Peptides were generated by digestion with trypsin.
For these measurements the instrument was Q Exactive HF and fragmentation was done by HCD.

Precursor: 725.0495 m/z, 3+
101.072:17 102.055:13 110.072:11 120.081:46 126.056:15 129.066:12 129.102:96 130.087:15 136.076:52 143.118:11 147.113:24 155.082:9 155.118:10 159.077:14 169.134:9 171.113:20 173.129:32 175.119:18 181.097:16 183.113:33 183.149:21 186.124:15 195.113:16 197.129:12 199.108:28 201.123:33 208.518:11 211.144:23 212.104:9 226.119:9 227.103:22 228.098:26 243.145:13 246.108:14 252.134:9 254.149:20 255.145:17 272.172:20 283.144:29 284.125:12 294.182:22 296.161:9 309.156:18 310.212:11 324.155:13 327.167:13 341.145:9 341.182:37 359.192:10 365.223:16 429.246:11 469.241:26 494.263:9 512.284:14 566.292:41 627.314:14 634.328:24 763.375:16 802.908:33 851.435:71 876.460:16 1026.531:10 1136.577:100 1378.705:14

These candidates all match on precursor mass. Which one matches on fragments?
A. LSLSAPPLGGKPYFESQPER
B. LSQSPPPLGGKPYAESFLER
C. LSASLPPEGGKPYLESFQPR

The answer is LSASLPPEGGKPYLESFQPR, option C. b and y ions with a match: 4 for A, 3 for B and 11 for C.

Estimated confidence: 0.99
Fragment assignments:
immonium Q	101.072
immonium E	102.055
immonium F	120.081
immonium Y	136.076
int(SA)	159.077
a2	173.129
y1	175.119
b2-H2O	183.113
int(LP-CO)	183.149
int(GK)	186.124
int(PP)	195.113
int(PE-CO)	199.108
b2	201.123
int(LP)	211.144
int(QP)	226.119
int(PE)	227.103
int(SAS-H2O)	228.098
int(GGK)	243.145
int(SAS)	246.108
b3-H2O	254.149
y2-NH3	255.145
y2	272.172
int(PEG)	284.125
y5-NH3(2+)	309.156
int(PPE)	324.155
int(PEGG)	341.145
b4-H2O	341.182
b4	359.192
int(PEGGK)	469.241
int(PPEGGK)	566.292
y5	634.328
y6	763.375
y14(2+)	802.908
y15(2+)	851.435
y7	876.460
y9	1136.577
y12	1378.705